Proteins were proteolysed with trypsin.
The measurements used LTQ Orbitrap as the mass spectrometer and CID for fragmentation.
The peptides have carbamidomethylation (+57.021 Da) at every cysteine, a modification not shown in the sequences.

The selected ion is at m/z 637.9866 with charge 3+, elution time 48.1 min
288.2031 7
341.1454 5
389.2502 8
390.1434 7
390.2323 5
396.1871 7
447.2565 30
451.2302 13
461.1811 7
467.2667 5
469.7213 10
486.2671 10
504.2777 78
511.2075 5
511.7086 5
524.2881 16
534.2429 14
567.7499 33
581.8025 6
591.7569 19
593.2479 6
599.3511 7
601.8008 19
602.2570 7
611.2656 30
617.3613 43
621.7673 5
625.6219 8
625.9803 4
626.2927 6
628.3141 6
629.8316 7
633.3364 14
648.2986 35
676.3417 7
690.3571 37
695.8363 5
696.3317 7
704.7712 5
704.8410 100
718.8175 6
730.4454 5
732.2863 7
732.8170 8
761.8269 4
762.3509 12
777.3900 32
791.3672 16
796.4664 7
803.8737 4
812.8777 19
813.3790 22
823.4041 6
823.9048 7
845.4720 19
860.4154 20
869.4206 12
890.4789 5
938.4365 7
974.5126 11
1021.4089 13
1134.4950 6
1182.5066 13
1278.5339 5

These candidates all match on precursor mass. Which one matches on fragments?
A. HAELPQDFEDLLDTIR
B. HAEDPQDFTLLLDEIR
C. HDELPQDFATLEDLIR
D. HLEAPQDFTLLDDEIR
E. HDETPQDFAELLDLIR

A (HAELPQDFEDLLDTIR).

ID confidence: confident, 99%
Assigned peaks: 288.2031 y2+, 341.1454 PQD internal, 389.2502 y3+, 396.1871 b7++, 451.2302 b4+, 469.7213 b8++, 486.2671 y4-H2O+, 504.2777 y4+, 534.2429 b9++, 591.7569 b10++, 599.3511 y5-H2O+, 617.3613 y5+, 648.2986 b11++, 676.3417 b6+, 695.8363 b12-H2O++, 696.3317 b12-NH3++, 704.8410 b12++, 730.4454 y6+, 732.2863 PQDFED internal, 762.3509 b13++, 791.3672 b7+, 803.8737 b14-H2O++, 812.8777 b14++, 813.3790 b14++ 13C, 845.4720 y7+, 860.4154 b15-H2O++, 869.4206 b15++, 938.4365 b8+, 974.5126 y8+, 1182.5066 b10+